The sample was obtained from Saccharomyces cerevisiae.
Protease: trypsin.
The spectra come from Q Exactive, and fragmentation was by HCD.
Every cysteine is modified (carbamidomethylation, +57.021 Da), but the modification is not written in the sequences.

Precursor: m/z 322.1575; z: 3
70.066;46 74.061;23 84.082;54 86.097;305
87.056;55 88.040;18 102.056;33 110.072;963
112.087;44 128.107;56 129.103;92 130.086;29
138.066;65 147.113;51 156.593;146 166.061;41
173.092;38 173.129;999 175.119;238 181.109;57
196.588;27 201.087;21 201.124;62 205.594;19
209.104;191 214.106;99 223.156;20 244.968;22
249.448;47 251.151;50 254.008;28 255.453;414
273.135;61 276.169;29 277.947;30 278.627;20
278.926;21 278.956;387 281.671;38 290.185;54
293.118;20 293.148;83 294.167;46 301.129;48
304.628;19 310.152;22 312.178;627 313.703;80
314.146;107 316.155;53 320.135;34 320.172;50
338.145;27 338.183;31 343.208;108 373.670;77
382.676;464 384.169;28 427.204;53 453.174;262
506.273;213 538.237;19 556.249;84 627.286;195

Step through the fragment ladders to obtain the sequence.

From precursor m/z 322.1575 and charge 3+, the neutral mass comes to 963.451 Da.

y series, C-terminal end first, starting from the mass of water plus a proton (19.018):
y1 175.119: +156.101 = R
y2 312.178: +137.059 = H
y3 427.204: +115.026 = D
y4 556.249: +129.045 = E
y5 627.286: +71.037 = A
Spacing between the final y ion and MH+: 337.17 = a gap that this step does not resolve

Starting from a proton (1.007), the b series reads from the N-terminus:
b2 201.124: +200.117 = a gap (could be L/I + S, or T + V, in either order)
b3 338.183: +137.059 = H

That gives [200.117]HAEDHR; these steps do not settle the rest.

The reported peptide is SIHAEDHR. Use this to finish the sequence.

Gap 200.117 -> SI (200.116)
Total: 963.452 Da calculated, 963.451 Da from the precursor.

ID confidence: almost certain, 99%
Peak assignments: 86.097 (immonium L/I), 88.040 (immonium D), 102.056 (immonium E), 110.072 (immonium H), 112.087 (immonium R-NH3), 156.593 (y2 2+), 173.092 (int AE-CO), 173.129 (a2), 175.119 (y1), 181.109 (int HA-CO), 201.087 (int AE), 201.124 (b2), 205.594 (y3-NH3 2+), 209.104 (int HA), 214.106 (y3 2+), 223.156 (int IH-CO), 251.151 (int IH), 255.453 (y6 3+), 278.627 (y4 2+), 293.148 (y7 3+), 294.167 (y2-H2O), 312.178 (y2), 314.146 (y5 2+), 316.155 (precursor-H2O 3+), 320.135 (int HAE-H2O), 320.172 (b3-H2O), 338.145 (int HAE), 338.183 (b3), 373.670 (y6-H2O 2+), 382.676 (y6 2+), 427.204 (y3), 453.174 (int HAED), 538.237 (y4-H2O), 556.249 (y4), 627.286 (y5)